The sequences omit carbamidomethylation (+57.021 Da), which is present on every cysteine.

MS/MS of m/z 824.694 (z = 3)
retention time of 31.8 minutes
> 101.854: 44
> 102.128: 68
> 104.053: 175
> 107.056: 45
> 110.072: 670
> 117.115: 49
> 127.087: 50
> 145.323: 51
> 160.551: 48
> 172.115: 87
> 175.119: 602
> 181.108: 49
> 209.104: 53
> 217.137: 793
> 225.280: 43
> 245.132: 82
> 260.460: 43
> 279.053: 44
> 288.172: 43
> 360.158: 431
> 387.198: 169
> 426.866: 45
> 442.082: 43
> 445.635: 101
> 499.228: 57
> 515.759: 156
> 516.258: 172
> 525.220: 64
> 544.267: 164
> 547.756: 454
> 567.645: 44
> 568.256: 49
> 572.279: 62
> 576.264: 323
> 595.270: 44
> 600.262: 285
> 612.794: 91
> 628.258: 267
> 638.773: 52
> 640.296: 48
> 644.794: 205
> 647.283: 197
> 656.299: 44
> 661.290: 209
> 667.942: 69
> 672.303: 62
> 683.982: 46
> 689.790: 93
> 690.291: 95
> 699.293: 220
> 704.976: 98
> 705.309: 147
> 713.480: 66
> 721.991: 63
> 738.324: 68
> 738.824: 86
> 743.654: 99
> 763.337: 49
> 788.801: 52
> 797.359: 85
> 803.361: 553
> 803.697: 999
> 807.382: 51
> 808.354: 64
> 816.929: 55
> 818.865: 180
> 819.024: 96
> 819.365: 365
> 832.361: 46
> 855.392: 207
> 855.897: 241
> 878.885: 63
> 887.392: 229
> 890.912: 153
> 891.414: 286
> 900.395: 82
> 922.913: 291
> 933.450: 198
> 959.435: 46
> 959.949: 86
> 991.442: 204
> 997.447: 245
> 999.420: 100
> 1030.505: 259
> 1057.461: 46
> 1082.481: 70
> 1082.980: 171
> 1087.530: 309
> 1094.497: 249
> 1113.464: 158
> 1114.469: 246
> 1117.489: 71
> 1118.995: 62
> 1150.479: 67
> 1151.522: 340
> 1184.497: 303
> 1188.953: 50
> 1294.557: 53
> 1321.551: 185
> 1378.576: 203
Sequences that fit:
#1 MIDMHAHYNAHGPPHTM[Oxidation]QPDR, 99%
PTMs: oxidation on M17
Bond coverage: 16 of 20
Protein's organism: Homo sapiens
Precursor neutral mass: 2471.060 Da
Residues whose order the peaks leave open: M1-I2, T16-Q18, P19-D20
Fragment annotation:
175.119 y1+
387.198 y3+
763.337 y6+
900.395 y7+
997.447 y8+
499.228 y8++
1094.497 y9+
547.756 y9++
1151.522 y10+
576.264 y10++
644.794 y11++
818.865 y14++
887.392 y15++
922.913 y16++
991.442 y17++
704.976 y18+++
1114.469 y19++
245.132 b2+
360.158 b3+
628.258 b5+
699.293 b6+
999.420 b8+
1113.464 b9+
1184.497 b10+
1321.551 b11+
1378.576 b12+
689.790 b12++
738.324 b13++
933.450 y8-CH4SO+
1030.505 y9-CH4SO+
515.759 y9-CH4SO++
1087.530 y10-CH4SO+
544.267 y10-CH4SO++
612.794 y11-CH4SO++
855.392 y15-CH4SO++
878.885 y15-NH3++
890.912 y16-CH4SO++
1082.481 y19-CH4SO++
217.137 a2+
600.262 a5+
803.361 precursor-CH4SO+++
819.024 precursor-NH3+++
181.108 int. HA-CO
209.104 int. HA
104.053 imm(M)
110.072 imm(H)
516.258 y9-CH4SO++ isotope
690.291 b12++ isotope
705.309 y18+++ isotope
738.824 b13++ isotope
803.697 precursor-CH4SO+++ isotope
855.897 y15-CH4SO++ isotope
891.414 y16-CH4SO++ isotope
1082.980 y19-CH4SO++ isotope

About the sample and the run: Organism: Homo sapiens. Peptides were produced with trypsin as the protease. Note that fragmentation was by HCD.